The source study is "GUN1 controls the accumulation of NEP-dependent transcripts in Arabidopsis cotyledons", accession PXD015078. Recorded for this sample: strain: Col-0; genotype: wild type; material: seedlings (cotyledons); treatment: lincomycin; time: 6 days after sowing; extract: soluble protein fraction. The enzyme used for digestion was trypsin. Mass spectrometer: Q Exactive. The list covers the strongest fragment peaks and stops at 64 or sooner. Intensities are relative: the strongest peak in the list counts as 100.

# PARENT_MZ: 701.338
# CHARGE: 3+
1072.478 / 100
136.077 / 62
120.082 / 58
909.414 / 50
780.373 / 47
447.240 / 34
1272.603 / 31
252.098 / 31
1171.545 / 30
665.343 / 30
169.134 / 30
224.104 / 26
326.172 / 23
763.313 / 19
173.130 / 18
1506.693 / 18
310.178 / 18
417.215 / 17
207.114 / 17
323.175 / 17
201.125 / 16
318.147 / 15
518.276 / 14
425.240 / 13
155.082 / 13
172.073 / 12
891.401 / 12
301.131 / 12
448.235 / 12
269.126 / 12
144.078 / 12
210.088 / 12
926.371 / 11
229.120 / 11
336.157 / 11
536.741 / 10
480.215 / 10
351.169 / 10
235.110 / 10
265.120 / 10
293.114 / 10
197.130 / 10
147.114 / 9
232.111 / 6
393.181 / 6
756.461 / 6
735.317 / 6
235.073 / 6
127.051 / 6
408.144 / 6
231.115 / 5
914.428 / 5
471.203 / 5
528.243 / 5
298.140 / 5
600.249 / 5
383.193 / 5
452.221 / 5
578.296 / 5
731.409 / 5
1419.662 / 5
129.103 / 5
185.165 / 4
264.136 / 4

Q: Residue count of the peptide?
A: 18 residues in total.

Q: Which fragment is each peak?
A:
y1 +K	147.11
y2 +Y	310.18
y3 +H	447.24
y4 +A	518.28
y5 +F	665.34
y6 +D	780.37
y7 +E	909.41
y8 +Y	1072.48
y8 2+	536.74
y9 +V	1171.55
y10 +T	1272.60
y11 +F	1419.66
y12 +S	1506.69
b2 +NG	172.07
b3 +P	269.13
y1-H2O	129.10
y7-H2O	891.40
b3-NH3	252.10
b4-NH3	351.17
b5-NH3	480.22
b6-H2O	578.30
b9-NH3	914.43
a2	144.08
internal-GP	155.08
internal-PV-CO	169.13
internal-TV-CO	173.13
internal-PV	197.13
internal-TV	201.13
internal-SF-CO	207.11
internal-VE	229.12
internal-SF	235.11
internal-YE-CO	265.12
internal-YE	293.11
internal-HY	301.13
internal-SFT-H2O	318.15
internal-PVE	326.17
internal-SFT	336.16
internal-GPVE	383.19
internal-YED	408.14
internal-PVEV	425.24
internal-DFAH	471.20
immonium F	120.08
immonium Y	136.08

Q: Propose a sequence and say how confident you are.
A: NGPVEVSFTVYEDFAHYK
Match confidence: secure, 99%

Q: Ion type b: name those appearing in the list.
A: b2 and b3.